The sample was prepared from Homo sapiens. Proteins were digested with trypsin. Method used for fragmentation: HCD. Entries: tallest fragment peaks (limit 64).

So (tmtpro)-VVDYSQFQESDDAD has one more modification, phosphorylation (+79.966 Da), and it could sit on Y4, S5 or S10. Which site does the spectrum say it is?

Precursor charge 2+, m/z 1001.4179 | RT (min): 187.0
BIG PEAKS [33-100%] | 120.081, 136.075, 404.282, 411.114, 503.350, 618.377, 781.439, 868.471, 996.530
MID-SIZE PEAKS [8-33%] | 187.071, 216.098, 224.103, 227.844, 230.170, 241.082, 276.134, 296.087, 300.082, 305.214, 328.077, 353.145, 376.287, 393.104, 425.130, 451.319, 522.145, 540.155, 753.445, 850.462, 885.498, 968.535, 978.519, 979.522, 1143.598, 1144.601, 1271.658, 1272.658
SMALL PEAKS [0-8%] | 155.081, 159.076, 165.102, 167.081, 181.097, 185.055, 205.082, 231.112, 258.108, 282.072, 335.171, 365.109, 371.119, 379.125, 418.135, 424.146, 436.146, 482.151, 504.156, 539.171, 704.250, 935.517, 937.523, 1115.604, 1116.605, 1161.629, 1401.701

The signal assigned to b5 at 868.471, b6 at 996.530 and b7 at 1143.598 is compatible with S10 and not with S5. b4 at 781.439, b5 at 868.471 and b6 at 996.530: consistent with S10, not with Y4. The peptide is (tmtpro)-VVDYSQFQES(ph)DDAD, with the modification on S10.

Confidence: 0.99
Explained peaks: 120.081 immonium F; 136.075 immonium Y; 187.071 y2-18; 205.082 y2; 216.098 int. SQ; 258.108 int. QE; 276.134 int. QF; 305.214 tag ion; 376.287 a1; 404.282 b1; 503.350 b2; 504.156 y5-98; 618.377 b3; 753.445 a4; 781.439 b4; 850.462 b5-18; 868.471 b5; 968.535 a6; 978.519 b6-18; 996.530 b6; 1115.604 a7; 1116.605 a7 iso1; 1143.598 b7; 1271.658 b8